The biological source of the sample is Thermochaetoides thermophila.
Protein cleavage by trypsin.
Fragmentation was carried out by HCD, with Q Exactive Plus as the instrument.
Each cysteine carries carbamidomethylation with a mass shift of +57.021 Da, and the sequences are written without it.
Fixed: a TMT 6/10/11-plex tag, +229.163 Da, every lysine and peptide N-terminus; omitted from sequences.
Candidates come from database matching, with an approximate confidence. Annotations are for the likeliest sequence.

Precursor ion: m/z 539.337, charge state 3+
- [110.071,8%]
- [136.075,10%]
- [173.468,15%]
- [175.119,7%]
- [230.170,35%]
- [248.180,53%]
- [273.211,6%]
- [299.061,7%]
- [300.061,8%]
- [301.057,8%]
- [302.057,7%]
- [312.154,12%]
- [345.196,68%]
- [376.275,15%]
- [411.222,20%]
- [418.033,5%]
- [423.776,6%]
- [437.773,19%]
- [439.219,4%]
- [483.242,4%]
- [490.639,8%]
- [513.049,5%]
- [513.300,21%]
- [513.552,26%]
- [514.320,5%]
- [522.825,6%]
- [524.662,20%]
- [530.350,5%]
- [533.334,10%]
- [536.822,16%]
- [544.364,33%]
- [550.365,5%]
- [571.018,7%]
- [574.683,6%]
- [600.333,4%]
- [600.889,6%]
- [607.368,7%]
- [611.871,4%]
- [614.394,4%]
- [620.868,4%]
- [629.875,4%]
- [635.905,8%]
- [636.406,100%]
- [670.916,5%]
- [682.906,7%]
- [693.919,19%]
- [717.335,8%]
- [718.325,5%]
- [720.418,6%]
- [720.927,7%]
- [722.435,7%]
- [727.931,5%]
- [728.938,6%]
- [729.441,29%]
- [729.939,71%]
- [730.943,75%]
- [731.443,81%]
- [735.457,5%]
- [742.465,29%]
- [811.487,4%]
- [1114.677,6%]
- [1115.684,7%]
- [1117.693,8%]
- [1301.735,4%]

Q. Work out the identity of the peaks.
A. y1 at 376.275 | y3 at 544.364 | y5 at 742.465 | y6++ at 550.365 | y7++ at 600.889 | y8++ at 636.406 | b1 at 345.196 | b4++ at 437.773 | b6++ at 536.822 | b8++ at 620.868 | precursor-H2O+++ at 533.334 | internal-ATK at 530.350 | cleaved tag at 230.170

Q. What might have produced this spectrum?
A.
1. N(+0.98)ATKPTPAK: very high

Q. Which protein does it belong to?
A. Putative RNA annealing protein (CTHT_0005620, G0RY68, Chaetomium thermophilum), residues 52 to 60.

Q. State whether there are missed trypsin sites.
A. Missed sites: 0.

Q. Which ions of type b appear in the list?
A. b1, b4, b6 and b8.